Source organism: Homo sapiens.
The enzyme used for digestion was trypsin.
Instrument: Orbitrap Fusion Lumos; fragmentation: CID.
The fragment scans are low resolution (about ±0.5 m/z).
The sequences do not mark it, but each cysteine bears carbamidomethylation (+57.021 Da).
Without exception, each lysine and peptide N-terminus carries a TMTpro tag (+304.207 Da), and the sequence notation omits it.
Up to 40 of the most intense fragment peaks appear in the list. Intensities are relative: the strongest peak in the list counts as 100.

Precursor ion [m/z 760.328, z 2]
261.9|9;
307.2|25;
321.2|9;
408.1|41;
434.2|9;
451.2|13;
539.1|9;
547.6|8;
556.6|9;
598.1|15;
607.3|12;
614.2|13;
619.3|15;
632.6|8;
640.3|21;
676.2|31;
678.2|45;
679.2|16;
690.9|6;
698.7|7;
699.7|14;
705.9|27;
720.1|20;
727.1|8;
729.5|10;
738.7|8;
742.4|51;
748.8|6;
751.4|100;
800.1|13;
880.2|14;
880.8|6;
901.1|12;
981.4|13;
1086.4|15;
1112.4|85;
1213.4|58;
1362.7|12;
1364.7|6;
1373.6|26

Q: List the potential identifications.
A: EGQTCTMTCQ
How sure: very strong

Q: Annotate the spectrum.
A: 307.2: y2, 408.1: y3, 434.2: b1, 539.1: y4, 619.3: b3, 640.3: y5, 720.1: b4, 751.4: prec-H2O 2+, 800.1: y6, 880.2: b5, 901.1: y7, 981.4: b6, 1086.4: y9, 1112.4: b7, 1213.4: b8, 1373.6: b9

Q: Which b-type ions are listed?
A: b1, b3, b4, b5, b6, b7, b8 and b9.

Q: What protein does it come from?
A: Titin (TTN, Q8WZ42), residues 9685 to 9694.